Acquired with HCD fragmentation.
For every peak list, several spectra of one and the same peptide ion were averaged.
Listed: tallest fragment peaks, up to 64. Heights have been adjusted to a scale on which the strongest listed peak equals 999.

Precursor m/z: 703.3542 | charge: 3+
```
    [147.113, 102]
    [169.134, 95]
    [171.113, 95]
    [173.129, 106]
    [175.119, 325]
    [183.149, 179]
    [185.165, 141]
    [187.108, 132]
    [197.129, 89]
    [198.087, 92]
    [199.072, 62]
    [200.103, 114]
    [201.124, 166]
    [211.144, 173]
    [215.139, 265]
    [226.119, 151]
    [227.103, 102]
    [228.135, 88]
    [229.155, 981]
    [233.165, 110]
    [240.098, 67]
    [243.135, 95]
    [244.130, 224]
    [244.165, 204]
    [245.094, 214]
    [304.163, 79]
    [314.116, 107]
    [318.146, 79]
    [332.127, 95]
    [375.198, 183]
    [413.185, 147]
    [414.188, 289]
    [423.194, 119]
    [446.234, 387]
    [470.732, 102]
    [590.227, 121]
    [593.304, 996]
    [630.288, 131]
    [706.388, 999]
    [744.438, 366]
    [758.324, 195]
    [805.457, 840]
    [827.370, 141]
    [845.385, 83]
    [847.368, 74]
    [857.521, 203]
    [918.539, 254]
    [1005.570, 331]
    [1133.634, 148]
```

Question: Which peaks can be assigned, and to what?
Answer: {"y_1": 175.119, "y_2": 304.163, "y_3": 375.198, "y_4": 446.234, "y_5": 593.304, "y_6": 706.388, "y_7": 805.457, "y_8": 918.539, "y_9": 1005.570, "y_10": 1133.634, "b_5": 590.227, "b_8": 847.368, "b_7-H2O": 758.324, "a_3": 318.146, "int VA": 171.113, "int SL-CO": 173.129, "int SV": 187.108, "int AQ": 200.103, "int SL": 201.124, "int PM[Oxidation]": 245.094, "int PM[Oxidation]S-H2O": 314.116, "int PM[Oxidation]S": 332.127, "int PM[Oxidation]SVAQ": 630.288}

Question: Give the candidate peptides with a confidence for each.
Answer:
  Q[Gln->pyro-Glu]YAPM[Oxidation]SVAQQSLVLFAAER 0.99

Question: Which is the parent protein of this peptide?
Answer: ATP synthase subunit alpha (atpA, P0ABB0), residues 435 to 453.

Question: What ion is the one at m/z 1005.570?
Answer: Assignment for m/z 1005.570: y_9, i.e. the last 9 residues (SLVLFAAER), charge 1+.

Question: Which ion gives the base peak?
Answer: The peak at m/z 706.388 is the ion y_6, which here means the last 6 residues (LFAAER), charge 1+.